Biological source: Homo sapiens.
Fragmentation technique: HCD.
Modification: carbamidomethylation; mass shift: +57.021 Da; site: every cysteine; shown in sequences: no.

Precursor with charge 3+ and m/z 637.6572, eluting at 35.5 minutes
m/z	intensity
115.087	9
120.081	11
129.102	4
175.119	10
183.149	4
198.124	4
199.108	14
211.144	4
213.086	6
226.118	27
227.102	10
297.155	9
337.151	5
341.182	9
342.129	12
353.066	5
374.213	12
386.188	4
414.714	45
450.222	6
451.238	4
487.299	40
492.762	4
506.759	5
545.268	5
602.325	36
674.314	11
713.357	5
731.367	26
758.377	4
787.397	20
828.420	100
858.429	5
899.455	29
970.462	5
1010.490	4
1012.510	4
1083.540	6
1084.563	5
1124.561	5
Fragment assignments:
175.119: y1+ +R
374.213: y3+ +AQ
487.299: y4+ +L
602.325: y5+ +D
731.367: y6+ +E
828.420: y7+ +P
414.714: y7++
899.455: y8+ +A
1124.561: y10+ +PQ
787.397: b7+
1012.510: b9+ +PQ
506.759: b9++
1083.540: b10+ +A
713.357: y6-H2O+
1010.490: y9-NH3+
183.149: internal LP-CO
198.124: internal PQ-CO
199.108: internal EP-CO
211.144: internal LP
226.118: internal PQ
227.102: internal EP
297.155: internal PQA
342.129: internal PED
120.081: imm F
Peptide: SLPRGFEPQAPEDLAQR
Reliability: 90%
Formula: C83H131N25O27; Precursor mass error: -7.8 ppm; Explained intensity: 83%; Bond coverage: 8 of 16; Protein's organism: Homo sapiens; Precursor neutral mass: 1909.950 Da